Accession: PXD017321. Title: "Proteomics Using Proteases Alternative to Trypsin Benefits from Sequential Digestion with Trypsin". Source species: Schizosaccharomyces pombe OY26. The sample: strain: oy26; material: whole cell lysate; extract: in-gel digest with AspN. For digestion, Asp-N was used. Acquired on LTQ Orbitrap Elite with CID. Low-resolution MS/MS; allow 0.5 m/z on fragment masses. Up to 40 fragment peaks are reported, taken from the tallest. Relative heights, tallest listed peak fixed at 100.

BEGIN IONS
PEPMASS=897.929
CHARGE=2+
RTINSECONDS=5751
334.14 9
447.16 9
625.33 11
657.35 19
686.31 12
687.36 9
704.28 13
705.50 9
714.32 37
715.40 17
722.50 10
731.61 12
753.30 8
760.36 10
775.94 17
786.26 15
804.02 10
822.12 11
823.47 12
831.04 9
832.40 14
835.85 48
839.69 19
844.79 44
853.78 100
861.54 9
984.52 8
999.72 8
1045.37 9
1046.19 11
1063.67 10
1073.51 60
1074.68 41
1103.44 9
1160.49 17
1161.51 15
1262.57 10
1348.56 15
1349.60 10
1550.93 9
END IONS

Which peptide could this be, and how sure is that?
1. DAFLSTSPDFGPGKEGVA: confident, 99%

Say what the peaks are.
657.35 y7, 714.32 y8, 861.54 y9, 1073.51 y11, 1160.49 y12, 1348.56 y14, 731.61 y15 2+, 334.14 b3, 447.16 b4, 804.02 b16 2+, 853.78 b17 2+, 704.28 b7-H2O, 715.40 y8 isotope, 1074.68 y11 isotope, 1161.51 y12 isotope, 1349.60 y14 isotope

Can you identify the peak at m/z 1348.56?
The ion y14 accounts for m/z 1348.56: the last 14 residues (STSPDFGPGKEGVA), charge 1+.

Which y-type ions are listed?
y7, y8, y9, y11, y12, y14 and y15.